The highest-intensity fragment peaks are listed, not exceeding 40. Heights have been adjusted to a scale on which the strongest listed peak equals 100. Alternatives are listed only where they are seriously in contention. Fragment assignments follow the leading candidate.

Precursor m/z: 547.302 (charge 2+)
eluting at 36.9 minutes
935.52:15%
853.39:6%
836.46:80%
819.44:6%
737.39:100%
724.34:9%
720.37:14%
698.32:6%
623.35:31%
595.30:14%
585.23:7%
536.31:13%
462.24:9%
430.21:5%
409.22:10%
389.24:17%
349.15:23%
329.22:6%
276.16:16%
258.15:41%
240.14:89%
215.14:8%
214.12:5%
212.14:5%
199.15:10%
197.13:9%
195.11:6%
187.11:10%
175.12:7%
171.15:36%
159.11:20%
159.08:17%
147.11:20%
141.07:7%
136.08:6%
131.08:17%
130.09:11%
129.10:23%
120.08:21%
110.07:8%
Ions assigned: 147.11 (y1) | 276.16 (y2) | 389.24 (y3) | 536.31 (y4) | 623.35 (y5) | 737.39 (y6) | 836.46 (y7) | 935.52 (y8) | 159.08 (b2) | 258.15 (b3) | 129.10 (y1-18) | 130.09 (y1-17) | 720.37 (y6-17) | 819.44 (y7-17) | 141.07 (b2-18) | 240.14 (b3-18) | 131.08 (a2) | 159.11 (internal SV-28) | 171.15 (internal VV-28) | 187.11 (internal SV) | 199.15 (internal VV) | 214.12 (internal VN) | 349.15 (internal NSF) | 462.24 (internal NSFI) | 120.08 (immonium F)
Assignment: ASVVNSFIEK
P(correct): 0.99
Competing matches: none
Mods: none; Elemental formula: C49H80N12O16; Calculated mass: 1092.5815 Da; Bond coverage: 8 of 9; Protein's organism: Homo sapiens; Neutral mass: 1092.589 Da; Stretches of unproven order: A1-S2

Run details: Sample source (organism): Homo sapiens. Dissociation method: HCD.